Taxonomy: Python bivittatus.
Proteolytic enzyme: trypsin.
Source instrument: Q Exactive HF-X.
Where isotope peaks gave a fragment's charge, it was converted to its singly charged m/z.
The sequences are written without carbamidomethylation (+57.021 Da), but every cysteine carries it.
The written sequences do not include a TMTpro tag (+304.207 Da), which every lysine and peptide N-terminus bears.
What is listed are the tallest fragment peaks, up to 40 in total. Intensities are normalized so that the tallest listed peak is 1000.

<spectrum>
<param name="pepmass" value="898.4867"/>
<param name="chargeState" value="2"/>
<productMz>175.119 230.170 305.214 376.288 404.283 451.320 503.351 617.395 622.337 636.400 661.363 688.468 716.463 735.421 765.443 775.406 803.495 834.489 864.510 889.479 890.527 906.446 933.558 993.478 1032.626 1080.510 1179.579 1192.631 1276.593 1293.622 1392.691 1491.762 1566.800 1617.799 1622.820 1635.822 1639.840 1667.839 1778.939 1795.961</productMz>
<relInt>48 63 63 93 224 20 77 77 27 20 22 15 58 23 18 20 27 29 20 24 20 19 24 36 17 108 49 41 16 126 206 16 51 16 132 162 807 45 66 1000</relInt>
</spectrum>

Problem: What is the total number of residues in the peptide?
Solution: It contains 15 residues.

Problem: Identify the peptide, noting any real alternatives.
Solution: VVNVSSMNGASALSR
P(correct): 99%
Also possible: nothing close

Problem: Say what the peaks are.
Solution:
175.119	y1 +R
661.363	y7
775.406	y8 +N
906.446	y9 +M
993.478	y10 +S
1080.510	y11 +S
1179.579	y12 +V
1293.622	y13 +N
1392.691	y14 +V
404.283	b1 +V
503.351	b2 +V
617.395	b3 +N
716.463	b4 +V
803.495	b5 +S
890.527	b6 +S
1192.631	b9 +MNG
1276.593	y13-NH3
376.288	a1
688.468	a4
889.479	prec-H2O++
1795.961	prec
305.214	intact tag

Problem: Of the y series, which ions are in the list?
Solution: y1, y7, y8, y9, y10, y11, y12, y13 and y14.

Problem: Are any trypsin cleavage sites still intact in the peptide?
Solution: No, none.

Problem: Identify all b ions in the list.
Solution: b1, b2, b3, b4, b5, b6 and b9.

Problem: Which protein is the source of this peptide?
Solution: carbonyl reductase (NADPH) (LOC103066276, A0A9F2N6T7), residues 134 to 148.